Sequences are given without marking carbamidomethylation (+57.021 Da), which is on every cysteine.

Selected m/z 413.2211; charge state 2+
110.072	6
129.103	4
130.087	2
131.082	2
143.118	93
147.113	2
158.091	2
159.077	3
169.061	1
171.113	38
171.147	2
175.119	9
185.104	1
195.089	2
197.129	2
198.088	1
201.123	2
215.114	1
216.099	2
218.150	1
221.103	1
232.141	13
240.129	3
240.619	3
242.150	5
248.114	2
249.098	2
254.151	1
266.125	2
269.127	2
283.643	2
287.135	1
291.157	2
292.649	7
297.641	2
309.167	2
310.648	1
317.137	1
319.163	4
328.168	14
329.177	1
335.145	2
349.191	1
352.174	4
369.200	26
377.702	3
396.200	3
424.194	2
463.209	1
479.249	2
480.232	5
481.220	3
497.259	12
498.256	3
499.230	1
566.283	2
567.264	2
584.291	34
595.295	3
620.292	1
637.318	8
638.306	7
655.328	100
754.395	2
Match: AVASQHGR (0.99)
Formula: C33H56N14O11
Explained intensity: 89%
Bonds covered: 7 of 7
From protein: Sodium-dependent multivitamin transporter (SLC5A6, Q9Y289)
Residues: 233-240
Observed mass: 824.428 Da
Order taken from the database: none
Marked peaks: {"175.119": "y1", "232.141": "y2", "369.200": "y3", "497.259": "y4", "584.291": "y5", "292.649": "y5^2", "655.328": "y6", "328.168": "y6^2", "754.395": "y7", "377.702": "y7^2", "171.113": "b2", "242.150": "b3", "158.091": "y1-17", "215.114": "y2-17", "352.174": "y3-17", "479.249": "y4-18", "480.232": "y4-17", "240.619": "y4-17^2", "566.283": "y5-18", "567.264": "y5-17", "283.643": "y5-18^2", "637.318": "y6-18", "638.306": "y6-17", "319.163": "y6-18^2", "143.118": "a2", "131.082": "int(AS-28)", "159.077": "int(AS)", "195.089": "int(HG)", "198.088": "int(SQ-18)", "216.099": "int(SQ)", "266.125": "int(QH)", "269.127": "int(ASQ-18)", "287.135": "int(ASQ)", "424.194": "int(ASQH)", "110.072": "immonium H"}

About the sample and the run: This one is from Homo sapiens. The spectra were recorded with HCD fragmentation.